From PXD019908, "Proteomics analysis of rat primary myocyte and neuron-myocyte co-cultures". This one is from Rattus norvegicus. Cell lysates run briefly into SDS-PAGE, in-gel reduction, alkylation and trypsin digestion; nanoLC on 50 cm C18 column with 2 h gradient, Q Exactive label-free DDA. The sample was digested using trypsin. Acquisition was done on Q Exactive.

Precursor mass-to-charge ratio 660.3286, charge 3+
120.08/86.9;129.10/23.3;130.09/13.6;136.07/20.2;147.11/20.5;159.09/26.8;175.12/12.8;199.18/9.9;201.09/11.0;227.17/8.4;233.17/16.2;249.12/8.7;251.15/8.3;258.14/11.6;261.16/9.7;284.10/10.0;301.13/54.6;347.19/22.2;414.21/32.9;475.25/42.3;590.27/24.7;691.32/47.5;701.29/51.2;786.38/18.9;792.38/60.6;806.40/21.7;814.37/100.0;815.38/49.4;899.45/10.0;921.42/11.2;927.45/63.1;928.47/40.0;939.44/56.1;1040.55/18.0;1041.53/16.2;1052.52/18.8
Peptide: YHLGN[Deamidated]DIILFTTDGAAEK (0.95)
Modified residues: deamidation on N5
Intensity explained: 83%
Bonds covered: 12 of 17
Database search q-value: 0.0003
Protein: Beta-galactosidase (Glb1, A6I3N5)
Protein's organism: Rattus norvegicus
Precursor neutral mass: 1977.964 Da
Residues whose order the peaks leave open: Y1-H2, G4-D6, G14-A15, A16-E17
What each peak is:
120.08/86.9 imm. F;129.10/23.3 y1-H2O;130.09/13.6 y1-NH3;136.07/20.2 imm. Y;147.11/20.5 y1;159.09/26.8 n/a;175.12/12.8 n/a;199.18/9.9 int II-CO;201.09/11.0 int AE;227.17/8.4 int II;233.17/16.2 int LF-CO;249.12/8.7 int FT;251.15/8.3 int HL;258.14/11.6 y2-H2O;261.16/9.7 int LF;284.10/10.0 n/a;301.13/54.6 b2;347.19/22.2 y3;414.21/32.9 b3;475.25/42.3 y5;590.27/24.7 y6;691.32/47.5 y7;701.29/51.2 b6;786.38/18.9 a7;792.38/60.6 y8;806.40/21.7 n/a;814.37/100.0 b7;815.38/49.4 n/a;899.45/10.0 y17-H2O++;921.42/11.2 y9-H2O;927.45/63.1 b8;928.47/40.0 n/a;939.44/56.1 y9;1040.55/18.0 b9;1041.53/16.2 n/a;1052.52/18.8 y10